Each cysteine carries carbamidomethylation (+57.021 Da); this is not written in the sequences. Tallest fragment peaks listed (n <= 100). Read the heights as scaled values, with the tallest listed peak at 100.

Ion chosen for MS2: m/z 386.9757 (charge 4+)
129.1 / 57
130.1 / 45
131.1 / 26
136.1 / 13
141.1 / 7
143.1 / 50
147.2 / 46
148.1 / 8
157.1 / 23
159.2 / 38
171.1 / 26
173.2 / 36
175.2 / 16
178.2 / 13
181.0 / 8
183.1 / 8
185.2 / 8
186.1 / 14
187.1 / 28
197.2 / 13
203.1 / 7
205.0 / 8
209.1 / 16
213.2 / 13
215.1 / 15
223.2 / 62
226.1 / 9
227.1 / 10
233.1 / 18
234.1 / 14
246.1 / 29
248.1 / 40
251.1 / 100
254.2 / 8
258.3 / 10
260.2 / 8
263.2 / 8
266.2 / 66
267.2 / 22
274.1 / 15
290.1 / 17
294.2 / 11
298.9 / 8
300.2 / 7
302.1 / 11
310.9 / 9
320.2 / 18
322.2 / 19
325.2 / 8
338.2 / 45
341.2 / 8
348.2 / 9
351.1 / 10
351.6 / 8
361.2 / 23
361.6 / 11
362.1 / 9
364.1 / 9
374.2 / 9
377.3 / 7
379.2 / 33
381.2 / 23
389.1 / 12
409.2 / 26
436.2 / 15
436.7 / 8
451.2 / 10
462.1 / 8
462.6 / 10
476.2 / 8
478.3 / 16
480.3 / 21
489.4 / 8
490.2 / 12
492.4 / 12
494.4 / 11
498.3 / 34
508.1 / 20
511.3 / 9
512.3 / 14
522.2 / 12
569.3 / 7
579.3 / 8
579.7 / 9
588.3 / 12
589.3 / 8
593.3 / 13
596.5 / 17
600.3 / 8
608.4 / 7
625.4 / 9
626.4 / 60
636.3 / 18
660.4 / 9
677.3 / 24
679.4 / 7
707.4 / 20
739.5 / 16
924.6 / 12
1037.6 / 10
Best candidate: VASLHLGQLGAHLTK
ID confidence: 99%
Calculated monoisotopic mass: 1543.8835 Da; Error: -6.3 ppm; Explained intensity: 22%; Backbone bonds with an ion: 10 of 14; Taxon: Prymnesium parvum; Order not shown by the fragments: V1-A2, S3-H5, G7-Q8
Identified fragments: 129.1 is y1-H2O; 143.1 is a2; 147.2 is y1; 171.1 is b2; 248.1 is y2; 361.2 is y3; 498.3 is y4; 569.3 is y5; 608.4 is y6-H2O; 626.4 is y6; 660.4 is b7-H2O; 739.5 is y7; 924.6 is y9; 1037.6 is y10

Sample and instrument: This sample is of Prymnesium parvum origin. enzyme=trypsin. Measured on Orbitrap Fusion (HCD). Fragment tolerance: 0.5 m/z.